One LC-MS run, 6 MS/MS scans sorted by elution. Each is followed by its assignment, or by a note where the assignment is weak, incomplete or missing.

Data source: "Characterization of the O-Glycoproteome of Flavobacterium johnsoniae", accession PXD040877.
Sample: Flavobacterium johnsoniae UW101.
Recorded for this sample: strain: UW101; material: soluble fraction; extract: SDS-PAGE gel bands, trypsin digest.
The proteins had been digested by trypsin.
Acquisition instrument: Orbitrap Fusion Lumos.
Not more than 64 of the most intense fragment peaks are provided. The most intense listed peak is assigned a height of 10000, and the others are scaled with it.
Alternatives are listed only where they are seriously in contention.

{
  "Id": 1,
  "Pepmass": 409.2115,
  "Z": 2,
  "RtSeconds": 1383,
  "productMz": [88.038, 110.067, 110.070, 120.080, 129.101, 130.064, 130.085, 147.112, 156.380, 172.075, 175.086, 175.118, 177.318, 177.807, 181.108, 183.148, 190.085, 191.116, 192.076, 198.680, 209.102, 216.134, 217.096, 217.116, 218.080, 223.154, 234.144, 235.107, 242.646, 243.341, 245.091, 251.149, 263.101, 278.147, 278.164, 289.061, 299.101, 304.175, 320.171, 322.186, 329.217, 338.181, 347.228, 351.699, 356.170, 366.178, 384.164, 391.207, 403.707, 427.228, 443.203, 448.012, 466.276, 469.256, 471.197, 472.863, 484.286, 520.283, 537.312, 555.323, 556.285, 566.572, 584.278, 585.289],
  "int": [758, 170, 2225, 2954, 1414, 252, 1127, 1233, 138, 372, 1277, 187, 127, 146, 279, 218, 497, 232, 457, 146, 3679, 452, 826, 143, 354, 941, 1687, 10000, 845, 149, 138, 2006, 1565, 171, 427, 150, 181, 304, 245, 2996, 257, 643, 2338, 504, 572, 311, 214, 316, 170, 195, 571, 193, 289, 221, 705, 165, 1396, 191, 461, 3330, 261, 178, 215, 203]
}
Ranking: {"DFAHLSK": "99%"}
Mods: none | Elemental formula: C37H56N10O11 | Precursor error: -5.6 ppm | Bond coverage: 6 of 6 | Protein: DNA-directed RNA polymerase subunit beta (rpoB, A5FIJ3) | Precursor neutral mass: 816.408 Da
Peak identities:
147.112: y1
234.144: y2
347.228: y3
484.286: y4
242.646: y4++
555.323: y5
278.164: y5++
351.699: y6++
263.101: b2
471.197: b4
584.278: b5
129.101: y1-H2O
130.085: y1-NH3
216.134: y2-H2O
217.116: y2-NH3
329.217: y3-H2O
466.276: y4-H2O
537.312: y5-H2O
245.091: b2-H2O
88.038: a1
235.107: a2
443.203: a4
556.285: a5
181.108: int. AH-CO
209.102: int. AH
223.154: int. HL-CO
251.149: int. HL
320.171: int. HLS-H2O
322.186: int. AHL
338.181: int. HLS
356.170: int. FAH
469.256: int. FAHL
110.070: imm. H
120.080: imm. F

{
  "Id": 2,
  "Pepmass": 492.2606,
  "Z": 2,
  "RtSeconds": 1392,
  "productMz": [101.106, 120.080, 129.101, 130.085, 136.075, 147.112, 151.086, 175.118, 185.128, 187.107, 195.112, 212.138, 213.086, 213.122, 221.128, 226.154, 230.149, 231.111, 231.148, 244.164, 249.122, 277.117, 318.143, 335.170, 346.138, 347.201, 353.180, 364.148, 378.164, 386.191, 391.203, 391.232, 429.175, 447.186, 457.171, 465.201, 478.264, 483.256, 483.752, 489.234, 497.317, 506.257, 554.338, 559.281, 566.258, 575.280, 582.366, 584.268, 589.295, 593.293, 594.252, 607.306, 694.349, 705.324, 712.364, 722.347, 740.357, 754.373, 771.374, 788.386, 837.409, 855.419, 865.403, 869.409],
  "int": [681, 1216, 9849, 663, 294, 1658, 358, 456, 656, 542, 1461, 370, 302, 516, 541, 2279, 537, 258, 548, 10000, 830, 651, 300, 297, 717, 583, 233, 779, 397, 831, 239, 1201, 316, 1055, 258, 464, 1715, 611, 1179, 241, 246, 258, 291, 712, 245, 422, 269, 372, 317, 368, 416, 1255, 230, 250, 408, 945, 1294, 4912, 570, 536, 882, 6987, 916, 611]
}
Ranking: {"KTFESFPK": "99%"}
Mods: none | Elemental formula: C47H70N10O13 | Precursor error: -5.8 ppm | Bond coverage: 7 of 7 | Protein: Dihydrofolate reductase (Fjoh_1468, A5FJX2) | Precursor neutral mass: 982.507 Da
Peak identities:
147.112: y1
244.164: y2
391.232: y3
478.264: y4
607.306: y5
754.373: y6
855.419: y7
230.149: b2
506.257: b4
593.293: b5
740.357: b6
837.409: b7
129.101: y1-H2O
130.085: y1-NH3
226.154: y2-H2O
589.295: y5-H2O
212.138: b2-H2O
213.122: b2-NH3
489.234: b4-NH3
575.280: b5-H2O
722.347: b6-H2O
101.106: a1
712.364: a6
483.256: prec-H2O++
483.752: prec-NH3++
221.128: int. TF-CO
231.111: int. TF-H2O
249.122: int. TF
277.117: int. FE
346.138: int. FES-H2O
364.148: int. FES
378.164: int. TFE
120.080: imm. F

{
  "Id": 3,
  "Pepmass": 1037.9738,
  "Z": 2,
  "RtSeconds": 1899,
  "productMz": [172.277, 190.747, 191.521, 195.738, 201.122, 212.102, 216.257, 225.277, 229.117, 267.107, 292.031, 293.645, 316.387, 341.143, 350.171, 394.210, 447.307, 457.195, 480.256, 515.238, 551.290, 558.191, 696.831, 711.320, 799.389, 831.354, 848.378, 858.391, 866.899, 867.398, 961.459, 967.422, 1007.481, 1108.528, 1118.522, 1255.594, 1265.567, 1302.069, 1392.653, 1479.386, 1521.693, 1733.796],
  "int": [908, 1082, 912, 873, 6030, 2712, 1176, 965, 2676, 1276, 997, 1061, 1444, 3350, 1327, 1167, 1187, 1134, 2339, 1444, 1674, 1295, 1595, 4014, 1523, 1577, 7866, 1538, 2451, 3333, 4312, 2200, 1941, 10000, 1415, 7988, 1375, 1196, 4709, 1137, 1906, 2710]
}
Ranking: {"DINPNEHFFLHC[Carbamidomethyl]AGGYR[Dimethyl]": "85%"}
Mods: carbamidomethylation on C12 and dimethylation on R17 | Elemental formula: C93H131N27O26S | Precursor error: -7.2 ppm | Bond coverage: 11 of 16 | Protein: Beta-lactamase domain protein (Fjoh_4881, A5FA92) | Precursor neutral mass: 2073.933 Da
Peak identities:
480.256: y4
551.290: y5
711.320: y6
848.378: y7
961.459: y8
1108.528: y9
1255.594: y10
1392.653: y11
696.831: y11++
1521.693: y12
866.899: y14++
229.117: b2
967.422: b8
831.354: y7-NH3
858.391: y14-NH3++
201.122: a2
212.102: int. NP
267.107: int. EH
341.143: int. PNE
867.398: y14++ iso1

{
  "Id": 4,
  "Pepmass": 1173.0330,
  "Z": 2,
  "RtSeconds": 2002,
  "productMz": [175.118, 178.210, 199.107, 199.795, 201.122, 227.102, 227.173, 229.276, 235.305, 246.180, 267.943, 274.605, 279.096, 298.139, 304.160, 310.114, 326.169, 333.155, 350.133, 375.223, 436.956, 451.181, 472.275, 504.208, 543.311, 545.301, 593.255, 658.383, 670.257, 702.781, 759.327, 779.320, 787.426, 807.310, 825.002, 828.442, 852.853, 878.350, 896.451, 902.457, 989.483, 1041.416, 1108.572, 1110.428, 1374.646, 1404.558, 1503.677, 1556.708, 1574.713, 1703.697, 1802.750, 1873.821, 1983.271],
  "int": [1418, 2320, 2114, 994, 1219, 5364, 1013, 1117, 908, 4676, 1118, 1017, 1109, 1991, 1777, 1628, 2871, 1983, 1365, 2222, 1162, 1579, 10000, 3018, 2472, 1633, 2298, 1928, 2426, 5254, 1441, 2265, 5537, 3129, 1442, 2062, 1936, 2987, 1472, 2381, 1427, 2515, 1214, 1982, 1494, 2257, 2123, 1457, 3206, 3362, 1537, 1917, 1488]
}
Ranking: {"[Delta:H(2)C(2)]-NGYHGDHAYSFEIGEVAPEVK": "55%"}
Precursor neutral mass: 2344.051 Da
Peak identities:
246.180: y2
375.223: y3
472.275: y4
543.311: y5
828.442: y8
670.257: b6
807.310: b7
878.350: b8
1041.416: b9
1404.558: b12
702.781: b12++
759.327: b13++
1703.697: b15
1802.750: b16
1873.821: b17
1110.428: b10-H2O
779.320: b14-NH3++
333.155: a3
199.107: int. PE-CO
227.102: int. PE
298.139: int. APE
310.114: int. HGD
326.169: int. PEV

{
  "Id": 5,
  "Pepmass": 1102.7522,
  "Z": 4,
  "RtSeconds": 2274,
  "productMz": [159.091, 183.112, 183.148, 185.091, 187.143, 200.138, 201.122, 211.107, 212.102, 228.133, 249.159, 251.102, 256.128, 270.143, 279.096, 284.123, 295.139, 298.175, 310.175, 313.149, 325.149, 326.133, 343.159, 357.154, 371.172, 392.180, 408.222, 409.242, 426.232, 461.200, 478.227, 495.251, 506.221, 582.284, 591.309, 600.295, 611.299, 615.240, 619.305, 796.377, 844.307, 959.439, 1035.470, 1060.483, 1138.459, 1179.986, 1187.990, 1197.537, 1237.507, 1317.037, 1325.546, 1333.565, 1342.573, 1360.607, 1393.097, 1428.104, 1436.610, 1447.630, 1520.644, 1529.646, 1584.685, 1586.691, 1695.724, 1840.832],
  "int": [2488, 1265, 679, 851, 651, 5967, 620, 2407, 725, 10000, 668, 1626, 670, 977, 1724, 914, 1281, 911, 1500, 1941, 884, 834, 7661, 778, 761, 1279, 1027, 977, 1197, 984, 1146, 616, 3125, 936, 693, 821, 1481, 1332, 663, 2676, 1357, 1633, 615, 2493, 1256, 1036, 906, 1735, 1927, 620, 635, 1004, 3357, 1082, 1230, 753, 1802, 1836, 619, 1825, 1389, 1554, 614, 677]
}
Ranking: {"NLDYISSLGATTIWSTPLC[Carbamidomethyl]EDNDKQHSYHTYGQSDVYK at M+1": "99%"}
Mods: carbamidomethylation on C19 | Elemental formula: C193H284N50O67S | Bond coverage: 21 of 37 | Protein: Candidate alpha glycosidase Glycoside hydrolase family 13 (Fjoh_1399, A5FK36) | Precursor neutral mass: 4406.980 Da (M+1 peak)
Peak identities:
310.175: y2
409.242: y3
611.299: y5
796.377: y7
959.439: y8
1060.483: y9
1197.537: y10
1360.607: y11
1447.630: y12
1584.685: y13
1840.832: y15
1035.470: y17++
1237.507: y20++
1342.573: y22++
1393.097: y23++
1436.610: y24++
1529.646: y25++
228.133: b2
343.159: b3
506.221: b4
619.305: b5
1695.724: y14-NH3
1333.565: y22-H2O++
1428.104: y24-NH3++
1520.644: y25-H2O++
211.107: b2-NH3
325.149: b3-H2O
326.133: b3-NH3
200.138: a2
478.227: a4
591.309: a5
183.112: int. IS-H2O
201.122: int. IS
251.102: int. SY
279.096: int. DY
371.172: int. PLC[Carbamidomethyl]
392.180: int. LDY
615.240: int. PLC[Carbamidomethyl]ED
159.091: imm. W

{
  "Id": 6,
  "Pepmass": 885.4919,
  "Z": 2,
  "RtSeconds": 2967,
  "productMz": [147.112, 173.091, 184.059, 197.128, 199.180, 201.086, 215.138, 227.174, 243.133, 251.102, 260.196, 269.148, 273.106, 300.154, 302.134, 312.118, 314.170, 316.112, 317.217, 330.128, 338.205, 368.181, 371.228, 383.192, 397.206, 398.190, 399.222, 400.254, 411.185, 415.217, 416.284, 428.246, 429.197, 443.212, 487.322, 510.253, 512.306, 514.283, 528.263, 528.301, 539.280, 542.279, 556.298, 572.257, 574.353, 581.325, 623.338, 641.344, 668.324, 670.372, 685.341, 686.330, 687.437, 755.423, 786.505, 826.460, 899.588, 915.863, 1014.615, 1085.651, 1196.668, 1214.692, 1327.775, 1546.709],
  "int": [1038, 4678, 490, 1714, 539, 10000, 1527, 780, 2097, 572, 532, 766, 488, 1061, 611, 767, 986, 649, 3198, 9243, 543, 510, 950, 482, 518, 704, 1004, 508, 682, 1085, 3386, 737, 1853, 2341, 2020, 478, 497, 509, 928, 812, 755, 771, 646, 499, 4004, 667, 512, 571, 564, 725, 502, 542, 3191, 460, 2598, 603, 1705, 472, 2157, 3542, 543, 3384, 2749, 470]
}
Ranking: {"GE[Methyl]EILEADIVLSAVGIK": "85%"}
Mods: methylation on E2 | Elemental formula: C79H136N18O27 | Precursor error: -7.3 ppm | Bond coverage: 15 of 16 | Protein: Dihydrolipoyl dehydrogenase (Fjoh_4676, A5FAU2) | Precursor neutral mass: 1768.969 Da
Peak identities:
147.112: y1
260.196: y2
317.217: y3
416.284: y4
487.322: y5
574.353: y6
687.437: y7
786.505: y8
899.588: y9
1014.615: y10
1085.651: y11
1214.692: y12
1327.775: y13
201.086: b2
330.128: b3
443.212: b4
556.298: b5
685.341: b6
312.118: b3-H2O
173.091: a2
302.134: a3
415.217: a4
528.301: a5
199.180: int. IL-CO
215.138: int. EI-CO
227.174: int. IL
243.133: int. EI
273.106: int. E[Methyl]E
300.154: int. ADI
314.170: int. LEA
316.112: int. EAD
371.228: int. VLSA
399.222: int. ADIV
429.197: int. LEAD